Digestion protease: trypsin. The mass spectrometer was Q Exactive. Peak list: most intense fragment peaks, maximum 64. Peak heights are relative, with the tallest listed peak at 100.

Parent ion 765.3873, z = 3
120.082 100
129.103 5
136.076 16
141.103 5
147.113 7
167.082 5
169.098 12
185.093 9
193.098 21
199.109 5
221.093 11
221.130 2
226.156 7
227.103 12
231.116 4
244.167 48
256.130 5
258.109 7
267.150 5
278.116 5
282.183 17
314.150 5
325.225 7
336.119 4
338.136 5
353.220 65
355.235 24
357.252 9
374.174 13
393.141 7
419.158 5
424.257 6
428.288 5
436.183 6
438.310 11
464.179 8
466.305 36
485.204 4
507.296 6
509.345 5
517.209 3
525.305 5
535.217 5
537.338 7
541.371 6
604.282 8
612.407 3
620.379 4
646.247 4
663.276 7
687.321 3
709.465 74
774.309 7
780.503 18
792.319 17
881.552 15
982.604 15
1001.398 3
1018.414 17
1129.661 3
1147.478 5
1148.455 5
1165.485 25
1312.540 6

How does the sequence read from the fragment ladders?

From precursor m/z 765.3873 and charge 3+, the neutral mass comes to 2293.140 Da.

Series: y; read from: C-terminus; start: water plus a proton (19.018):
y1 147.113: +128.095 = K
y2 244.167: +97.054 = P
y3 357.252: +113.085 = L/I
y4 428.288: +71.036 = A
y5 541.371: +113.083 = L/I
y6 612.407: +71.036 = A
y7 709.465: +97.058 = P
y8 780.503: +71.038 = A
y9 881.552: +101.049 = T
y10 982.604: +101.052 = T
y11 1129.661: +147.057 = F
MH+ exceeds the last y ion by 1164.49, corresponding to unidentified residues

b series, N-terminal residue first, counted from a proton (1.007):
b2 221.093: +220.086 = a gap (could be G + Y, in either order)
b3 278.116: +57.023 = G
b4 393.141: +115.025 = D
b5 464.179: +71.038 = A
b6 535.217: +71.038 = A
b7 663.276: +128.059 = Q
b8 792.319: +129.043 = E
b10 1018.414: +226.095 = a gap (could be E + P, in either order)
b11 1165.485: +147.071 = F
b12 1312.540: +147.055 = F

Putting the steps together: [gap 220.086]GDAAQE[gap 226.095]FFTTAPALALPK. This is not a full sequence. L stands for leucine or isoleucine, which have the same mass.

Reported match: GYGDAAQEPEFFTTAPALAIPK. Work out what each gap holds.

GY accounts for the 220.086 gap (calc. 220.085).
PE accounts for the 226.095 gap (calc. 226.095).
Its calculated mass is 2293.127 Da, and the precursor gives 2293.140.

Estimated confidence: confident
Ion assignments: immonium F (120.082); y1-H2O (129.103); immonium Y (136.076); internal-AP-CO (141.103); y1 (147.113); internal-AP (169.098); a2 (193.098); internal-EP-CO (199.109); b2 (221.093); y2-H2O (226.156); internal-EP (227.103); y2 (244.167); internal-QE (258.109); b3 (278.116); internal-PAL (282.183); internal-YGD (336.119); internal-APAL (353.220); y7++ (355.235); y3 (357.252); internal-PEF (374.174); b4 (393.141); y4 (428.288); a5 (436.183); b5 (464.179); internal-PALAI (466.305); b6-H2O (517.209); b6 (535.217); y5 (541.371); y6 (612.407); b7-NH3 (646.247); b7 (663.276); y7 (709.465); b8-H2O (774.309); y8 (780.503); b8 (792.319); y9 (881.552); y10 (982.604); b10-NH3 (1001.398); b10 (1018.414); y11 (1129.661); b11-H2O (1147.478); b11-NH3 (1148.455); b11 (1165.485); b12 (1312.540)